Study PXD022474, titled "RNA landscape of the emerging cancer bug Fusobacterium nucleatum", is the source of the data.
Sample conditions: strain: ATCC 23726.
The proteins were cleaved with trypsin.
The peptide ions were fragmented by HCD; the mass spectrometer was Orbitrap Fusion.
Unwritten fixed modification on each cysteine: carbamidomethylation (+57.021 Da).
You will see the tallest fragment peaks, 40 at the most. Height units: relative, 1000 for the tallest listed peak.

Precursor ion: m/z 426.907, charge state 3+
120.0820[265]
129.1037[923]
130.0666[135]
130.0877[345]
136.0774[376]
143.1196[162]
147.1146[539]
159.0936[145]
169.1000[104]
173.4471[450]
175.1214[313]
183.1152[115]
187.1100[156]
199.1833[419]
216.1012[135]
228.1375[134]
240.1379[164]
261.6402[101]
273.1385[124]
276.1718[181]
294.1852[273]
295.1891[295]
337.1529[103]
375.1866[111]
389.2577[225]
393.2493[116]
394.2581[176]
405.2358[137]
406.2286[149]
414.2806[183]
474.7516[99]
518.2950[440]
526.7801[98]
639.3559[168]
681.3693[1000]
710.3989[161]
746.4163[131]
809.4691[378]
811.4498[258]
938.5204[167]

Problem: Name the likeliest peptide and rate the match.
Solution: {"IINEKYEITR": "very strong, 99%"}

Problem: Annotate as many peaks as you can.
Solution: 136.0774 (Y immonium); 175.1214 (y1); 199.1833 (a2); 276.1718 (y2); 389.2577 (y3); 405.2358 (y6^2+); 518.2950 (y4); 526.7801 (y8^2+); 681.3693 (y5); 809.4691 (y6); 938.5204 (y7)

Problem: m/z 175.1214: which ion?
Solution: The peak at m/z 175.1214 is y1: the last residue (R), charge 1+.